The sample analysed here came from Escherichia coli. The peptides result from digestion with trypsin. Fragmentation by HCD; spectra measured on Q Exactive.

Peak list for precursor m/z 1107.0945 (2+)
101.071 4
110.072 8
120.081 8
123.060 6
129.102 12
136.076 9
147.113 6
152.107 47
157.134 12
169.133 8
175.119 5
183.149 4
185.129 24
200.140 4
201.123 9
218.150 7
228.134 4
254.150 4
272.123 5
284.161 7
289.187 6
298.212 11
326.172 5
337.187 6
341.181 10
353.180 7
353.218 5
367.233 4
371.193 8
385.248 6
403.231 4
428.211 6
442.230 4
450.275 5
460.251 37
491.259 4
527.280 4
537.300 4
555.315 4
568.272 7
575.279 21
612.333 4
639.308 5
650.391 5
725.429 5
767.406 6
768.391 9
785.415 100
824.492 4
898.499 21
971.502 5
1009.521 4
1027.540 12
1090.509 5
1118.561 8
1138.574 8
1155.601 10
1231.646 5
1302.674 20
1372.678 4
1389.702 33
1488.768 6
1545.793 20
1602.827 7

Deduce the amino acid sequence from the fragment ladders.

Charge 2+ and m/z 1107.0945 put the neutral mass of the precursor at 2212.174 Da.

The y ladder begins at 19.018 (water plus a proton) and is read from the C-terminus:
y1 147.113: +128.095 = K
y2 218.150: +71.037 = A
y3 289.187: +71.037 = A
y4 403.231: +114.044 = N
y5 460.251: +57.020 = G
y6 575.279: +115.028 = D
y8 785.415: +210.136 = a gap that could be L/I + P
y9 898.499: +113.084 = L/I
y10 1027.540: +129.041 = E
y11 1155.601: +128.061 = Q
y12 1302.674: +147.073 = F
y13 1389.702: +87.028 = S
y14 1488.768: +99.066 = V
y15 1545.793: +57.025 = G
From the last y ion to the whole peptide (MH+): 667.39 = residues not identified by this step

The b series goes from the N-terminus, and its starting value is a proton (1.007):
b2 185.129: +184.122 = a gap that could be A + L/I
b3 298.212: +113.083 = L/I
b4 385.248: +87.036 = S
b? 824.492: +439.244 = residues not identified by this step

Joining the ladders at b 385.248 and y 1545.793: 283.15 = a gap that could be P + W

The steps fix (184.122 Da)LS(283.15 Da)GVSFQEL(210.136 Da)DGNAAK, where a mass stands for residues that they leave open. Any L could be I.

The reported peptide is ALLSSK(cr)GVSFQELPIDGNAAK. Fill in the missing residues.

184.122 = AL (calculated 184.121)
283.15 = SK(cr) (calculated 283.153)
210.136 = PI (calculated 210.137)
The peptide's calculated mass is 2212.174 Da.

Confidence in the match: 99%
Explained peaks: 785.415 -> y8; 460.251 -> y5; 1389.702 -> y13; 185.129 -> b2; 898.499 -> y9; 575.279 -> y6; 1302.674 -> y12; 1545.793 -> y15; 1027.540 -> y10; 129.102 -> y1-H2O; 157.134 -> a2; 298.212 -> b3; 1155.601 -> y11; 341.181 -> internal SK(cr)G; 201.123 -> y2-NH3; 768.391 -> y8-NH3; 1138.574 -> y11-NH3; 371.193 -> internal SSK(cr); 120.081 -> imm. F; 568.272 -> internal PIDGNA; 284.161 -> internal SK(cr); 353.180 -> internal SSK(cr)-H2O; 218.150 -> y2; 1488.768 -> y14; 385.248 -> b4; 147.113 -> y1; 289.187 -> y3; 428.211 -> internal SSK(cr)G; 767.406 -> y8-H2O; 353.218 -> internal K(cr)GV; 326.172 -> internal PID; 650.391 -> b6-H2O; 824.492 -> b8; 403.231 -> y4; 101.071 -> imm. Q; 367.233 -> b4-H2O; 200.140 -> y2-H2O; 254.150 -> internal K(cr)G; 1372.678 -> y13-NH3